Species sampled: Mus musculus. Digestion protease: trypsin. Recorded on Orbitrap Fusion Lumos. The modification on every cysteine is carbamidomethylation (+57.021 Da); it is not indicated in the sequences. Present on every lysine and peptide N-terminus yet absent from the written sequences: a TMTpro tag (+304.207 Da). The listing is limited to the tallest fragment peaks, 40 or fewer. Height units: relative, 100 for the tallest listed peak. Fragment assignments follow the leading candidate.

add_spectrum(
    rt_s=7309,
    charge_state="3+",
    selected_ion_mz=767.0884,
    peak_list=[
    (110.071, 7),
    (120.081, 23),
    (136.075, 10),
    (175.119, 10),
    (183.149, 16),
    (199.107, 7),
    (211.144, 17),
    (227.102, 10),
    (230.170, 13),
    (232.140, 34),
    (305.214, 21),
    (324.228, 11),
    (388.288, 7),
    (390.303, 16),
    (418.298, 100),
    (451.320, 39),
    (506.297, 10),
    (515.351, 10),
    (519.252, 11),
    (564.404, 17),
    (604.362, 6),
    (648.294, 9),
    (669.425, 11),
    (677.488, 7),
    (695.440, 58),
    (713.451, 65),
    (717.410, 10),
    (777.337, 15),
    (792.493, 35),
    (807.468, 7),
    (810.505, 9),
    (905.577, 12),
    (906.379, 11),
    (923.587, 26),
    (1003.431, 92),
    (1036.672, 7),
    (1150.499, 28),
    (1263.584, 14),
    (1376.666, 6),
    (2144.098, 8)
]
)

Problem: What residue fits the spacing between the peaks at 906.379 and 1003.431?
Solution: Spacing 97.052 -> proline (P), residue mass 97.053.

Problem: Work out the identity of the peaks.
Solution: 175.119 [y1 +R] | 232.140 [y2 +G] | 519.252 [y5 +ATN(deam)] | 648.294 [y6 +E] | 777.337 [y7 +E] | 906.379 [y8 +E] | 1003.431 [y9 +P] | 1150.499 [y10 +F] | 1263.584 [y11 +L] | 1376.666 [y12 +L] | 418.298 [b1 +L] | 515.351 [b2 +P] | 713.451 [b4 +PT] | 810.505 [b5 +P] | 923.587 [b6 +L] | 1036.672 [b7 +L] | 695.440 [b4-H2O] | 792.493 [b5-H2O] | 905.577 [b6-H2O] | 390.303 [a1] | 183.149 [internal PL-CO] | 199.107 [internal PT] | 211.144 [internal PL] | 227.102 [internal PE] | 324.228 [internal PLL] | 506.297 [internal PPTPL] | 120.081 [imm. F] | 305.214 [tag ion]

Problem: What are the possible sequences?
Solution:
1. LPPTPLLLFPEEEATN(deam)GR 95%

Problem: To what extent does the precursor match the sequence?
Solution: The error is +0.1 ppm, given a calculated m/z of 767.0883.